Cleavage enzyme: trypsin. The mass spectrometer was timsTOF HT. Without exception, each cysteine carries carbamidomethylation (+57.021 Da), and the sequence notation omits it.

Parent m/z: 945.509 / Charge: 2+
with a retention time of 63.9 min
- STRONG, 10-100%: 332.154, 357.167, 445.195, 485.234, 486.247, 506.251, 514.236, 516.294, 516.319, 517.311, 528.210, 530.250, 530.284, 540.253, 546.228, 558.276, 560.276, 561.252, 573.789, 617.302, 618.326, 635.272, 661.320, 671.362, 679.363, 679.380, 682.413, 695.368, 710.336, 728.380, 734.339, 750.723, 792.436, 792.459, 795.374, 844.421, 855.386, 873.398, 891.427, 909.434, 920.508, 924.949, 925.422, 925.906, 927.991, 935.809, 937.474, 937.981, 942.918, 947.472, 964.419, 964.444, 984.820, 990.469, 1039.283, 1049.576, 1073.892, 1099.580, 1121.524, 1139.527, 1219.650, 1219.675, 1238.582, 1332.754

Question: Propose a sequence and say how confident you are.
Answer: IDDTILGLEQLYGIAQK
Confidence: secure

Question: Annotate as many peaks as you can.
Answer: y5 at 516.319, y6 at 679.380, y7 at 792.459, y8 at 920.508, y9 at 1049.576, y11 at 1219.675, y12 at 1332.754, b4 at 445.195, b5 at 558.276, b6 at 671.362, b7 at 728.380, a5 at 530.284

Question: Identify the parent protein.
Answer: Transcription regulator TrmB N-terminal domain-containing protein (NEF87_000855, A0ABY6HMF9), residues 830 to 846.

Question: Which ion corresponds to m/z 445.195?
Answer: The ion b4 gives the peak at m/z 445.195; it corresponds to the first 4 residues (IDDT), charge 1+.

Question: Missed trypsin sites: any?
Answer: It has none.